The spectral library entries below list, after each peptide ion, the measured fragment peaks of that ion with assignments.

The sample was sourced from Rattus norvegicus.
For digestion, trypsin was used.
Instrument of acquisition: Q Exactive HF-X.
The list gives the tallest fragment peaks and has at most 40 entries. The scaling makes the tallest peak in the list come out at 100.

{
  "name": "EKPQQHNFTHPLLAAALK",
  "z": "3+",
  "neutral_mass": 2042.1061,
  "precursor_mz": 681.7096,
  "MZ": [211.140, 222.120, 226.120, 240.130, 251.100, 260.200, 331.230, 354.180, 398.770, 402.270, 466.300, 473.310, 482.230, 492.760, 495.730, 537.340, 586.390, 586.800, 596.000, 600.800, 601.300, 657.340, 657.830, 676.040, 692.860, 699.480, 716.910, 728.380, 729.370, 752.340, 763.900, 772.430, 772.920, 796.530, 821.440, 853.390, 893.490, 933.580, 990.450, 991.470],
  "rel": [19, 19, 38, 72, 13, 25, 15, 17, 28, 18, 18, 23, 15, 12, 22, 28, 26, 14, 57, 18, 20, 22, 13, 22, 25, 14, 14, 40, 20, 13, 33, 23, 16, 100, 16, 13, 59, 12, 21, 16],
  "ann": ["", "", "int. PQ", "b2-H2O", "", "y2", "y3", "int. PQQ", "y8(2+)", "y4", "int. PLLAA", "y5", "", "", "", "int. PLLAAA", "y6", "", "y16(3+)", "", "", "", "", "precursor-NH3(3+)", "", "y7", "y13(2+)", "", "b12(2+)", "", "", "y14-NH3(2+)", "", "y8", "b14(2+)", "", "y16(2+)", "y9", "", "b8-H2O"]
}
Certainty: 99%

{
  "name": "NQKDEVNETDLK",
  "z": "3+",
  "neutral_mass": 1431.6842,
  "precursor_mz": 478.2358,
  "MZ": [209.100, 214.010, 214.030, 226.080, 243.110, 244.090, 244.170, 245.080, 260.200, 285.170, 296.150, 298.660, 320.130, 322.190, 341.220, 375.220, 403.140, 459.250, 472.290, 476.270, 486.230, 495.830, 513.740, 569.340, 596.300, 605.320, 615.270, 702.340, 719.360, 794.370],
  "rel": [21, 34, 86, 25, 32, 28, 22, 23, 100, 64, 21, 30, 23, 26, 19, 38, 17, 32, 44, 39, 27, 33, 23, 98, 42, 27, 55, 58, 86, 28],
  "ann": ["", "", "", "b2-NH3", "b2", "", "", "", "y2", "", "", "", "", "", "", "y3", "", "y4-NH3", "", "y4", "b4", "", "", "", "", "y5", "b5", "y6-NH3", "y6", ""]
}
Certainty: 99%